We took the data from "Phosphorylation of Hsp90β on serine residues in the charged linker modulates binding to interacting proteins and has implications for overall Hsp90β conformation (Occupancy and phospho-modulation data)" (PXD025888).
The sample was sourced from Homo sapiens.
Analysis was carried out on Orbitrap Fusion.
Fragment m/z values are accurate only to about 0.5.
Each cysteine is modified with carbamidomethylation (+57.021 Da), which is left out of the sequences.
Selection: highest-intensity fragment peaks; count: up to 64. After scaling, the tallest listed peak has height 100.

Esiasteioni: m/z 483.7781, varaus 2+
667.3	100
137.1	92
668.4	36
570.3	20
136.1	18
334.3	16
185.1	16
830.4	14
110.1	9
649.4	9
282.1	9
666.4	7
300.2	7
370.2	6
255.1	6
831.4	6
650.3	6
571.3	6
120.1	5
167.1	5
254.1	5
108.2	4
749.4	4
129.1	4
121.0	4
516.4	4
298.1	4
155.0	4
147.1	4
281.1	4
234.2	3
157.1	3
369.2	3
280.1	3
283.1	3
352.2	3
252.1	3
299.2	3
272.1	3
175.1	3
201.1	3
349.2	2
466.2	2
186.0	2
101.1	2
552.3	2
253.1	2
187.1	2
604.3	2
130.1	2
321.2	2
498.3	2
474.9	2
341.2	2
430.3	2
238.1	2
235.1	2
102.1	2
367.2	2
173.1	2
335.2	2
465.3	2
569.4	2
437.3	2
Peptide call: K[Label:13C(6)15N(2)]YPSLANR[Label:13C(6)15N(4)] (prob. 99%)
Mods: a heavy SILAC label on K1 and a heavy SILAC label on R8; Molecular formula: C30[13C]12H69N7[15N]6O12; Calculated mass: 965.5413 Da; Share of listed intensity explained: 48%; Protein match: Dynamin-1-like protein (DNM1L, O00429); Protein positions: 272-279; Measured neutral mass: 965.542 Da
Annotation: 185.1: y1, 370.2: y3, 570.3: y5, 667.3: y6, 334.3: y6^2, 830.4: y7, 300.2: b2, 167.1: y1-18, 281.1: y2-18, 352.2: y3-18, 552.3: y5-18, 649.4: y6-18, 272.1: a2, 369.2: a3, 282.1: b2-18 or y2-17, 136.1: imm Y, 571.3: y5+i, 831.4: y7+i